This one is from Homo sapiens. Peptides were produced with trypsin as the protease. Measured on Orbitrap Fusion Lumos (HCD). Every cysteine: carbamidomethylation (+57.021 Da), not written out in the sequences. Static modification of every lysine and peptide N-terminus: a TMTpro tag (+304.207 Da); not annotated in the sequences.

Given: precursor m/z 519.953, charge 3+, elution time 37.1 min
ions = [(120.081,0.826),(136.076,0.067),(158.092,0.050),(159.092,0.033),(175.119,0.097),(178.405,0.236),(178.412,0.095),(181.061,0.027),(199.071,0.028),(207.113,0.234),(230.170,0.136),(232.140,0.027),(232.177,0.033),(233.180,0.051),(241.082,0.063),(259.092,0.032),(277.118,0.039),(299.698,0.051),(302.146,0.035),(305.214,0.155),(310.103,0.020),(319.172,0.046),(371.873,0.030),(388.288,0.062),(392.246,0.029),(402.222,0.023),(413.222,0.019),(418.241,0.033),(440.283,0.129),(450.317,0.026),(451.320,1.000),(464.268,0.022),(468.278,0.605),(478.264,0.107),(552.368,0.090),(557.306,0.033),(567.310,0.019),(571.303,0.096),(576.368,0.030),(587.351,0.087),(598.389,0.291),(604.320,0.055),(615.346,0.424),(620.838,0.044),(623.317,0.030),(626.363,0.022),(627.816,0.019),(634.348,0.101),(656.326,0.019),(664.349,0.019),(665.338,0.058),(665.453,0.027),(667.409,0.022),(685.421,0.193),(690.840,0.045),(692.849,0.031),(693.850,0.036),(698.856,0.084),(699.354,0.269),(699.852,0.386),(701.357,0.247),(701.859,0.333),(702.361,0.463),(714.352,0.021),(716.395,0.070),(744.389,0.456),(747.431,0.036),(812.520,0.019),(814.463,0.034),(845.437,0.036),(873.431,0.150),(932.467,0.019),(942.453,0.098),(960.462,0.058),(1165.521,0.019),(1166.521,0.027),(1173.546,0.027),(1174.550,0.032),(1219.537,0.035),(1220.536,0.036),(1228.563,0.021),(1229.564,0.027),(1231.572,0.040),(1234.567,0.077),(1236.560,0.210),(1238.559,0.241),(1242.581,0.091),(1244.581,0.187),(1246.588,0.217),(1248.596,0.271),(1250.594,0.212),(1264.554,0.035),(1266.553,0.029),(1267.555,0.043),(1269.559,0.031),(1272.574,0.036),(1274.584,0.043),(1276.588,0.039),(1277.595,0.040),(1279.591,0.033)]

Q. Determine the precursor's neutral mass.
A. 1556.837 Da, from (m/z − 1.00728) × 3.

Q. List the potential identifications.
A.
- YFEESFK, 99%

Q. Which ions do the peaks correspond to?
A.
120.081  immonium F
136.076  immonium Y
241.082  EE-H2O internal
259.092  EE internal
277.118  FE internal
299.698  y2(2+)
305.214  tag ion
440.283  a1
451.320  y1
468.278  b1
587.351  a2
598.389  y2
615.346  b2
667.409  y3-H2O
685.421  y3
716.395  a3
744.389  b3
814.463  y4
845.437  a4
873.431  b4
932.467  a5
942.453  b5-H2O
960.462  b5

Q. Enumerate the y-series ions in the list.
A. y1, y2, y3 and y4.

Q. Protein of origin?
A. Pre-mRNA-splicing factor SYF1 (XAB2, Q9HCS7), residues 533 to 539.

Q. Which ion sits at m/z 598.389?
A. m/z 598.389, ion y2, the last 2 residues (FK), charge 1+.

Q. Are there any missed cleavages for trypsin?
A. Count: 0.